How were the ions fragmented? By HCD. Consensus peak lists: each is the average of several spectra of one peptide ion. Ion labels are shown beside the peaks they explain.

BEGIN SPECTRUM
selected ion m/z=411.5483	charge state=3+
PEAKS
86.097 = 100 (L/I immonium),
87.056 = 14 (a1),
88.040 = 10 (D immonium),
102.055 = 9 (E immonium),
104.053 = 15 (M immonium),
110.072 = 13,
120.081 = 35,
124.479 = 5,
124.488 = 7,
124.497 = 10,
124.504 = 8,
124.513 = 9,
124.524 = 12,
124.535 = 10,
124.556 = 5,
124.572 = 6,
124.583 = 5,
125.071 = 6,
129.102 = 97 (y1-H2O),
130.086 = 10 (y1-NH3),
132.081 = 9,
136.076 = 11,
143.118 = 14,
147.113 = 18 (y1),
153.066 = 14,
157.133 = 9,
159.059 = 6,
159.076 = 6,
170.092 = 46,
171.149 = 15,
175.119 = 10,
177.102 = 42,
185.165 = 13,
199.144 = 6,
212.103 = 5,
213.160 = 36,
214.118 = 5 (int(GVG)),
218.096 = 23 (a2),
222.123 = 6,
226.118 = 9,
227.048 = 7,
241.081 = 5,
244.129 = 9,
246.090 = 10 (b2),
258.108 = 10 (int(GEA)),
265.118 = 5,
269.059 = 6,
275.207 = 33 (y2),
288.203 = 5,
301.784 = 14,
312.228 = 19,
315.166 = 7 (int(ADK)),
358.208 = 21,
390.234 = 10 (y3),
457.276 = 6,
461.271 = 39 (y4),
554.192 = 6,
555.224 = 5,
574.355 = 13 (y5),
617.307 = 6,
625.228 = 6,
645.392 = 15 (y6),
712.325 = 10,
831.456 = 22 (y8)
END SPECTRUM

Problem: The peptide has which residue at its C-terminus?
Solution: It is lysine (K).

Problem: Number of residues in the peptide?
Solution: Residue count: 12.

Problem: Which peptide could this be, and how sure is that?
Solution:
  NMGVGEAIADKK [0.99]

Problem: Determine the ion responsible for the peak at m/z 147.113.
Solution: That's y1 at m/z 147.113, in other words the last residue (K), charge 1+.

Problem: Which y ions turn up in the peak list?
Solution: y1, y2, y3, y4, y5, y6 and y8.

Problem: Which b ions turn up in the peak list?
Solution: b2.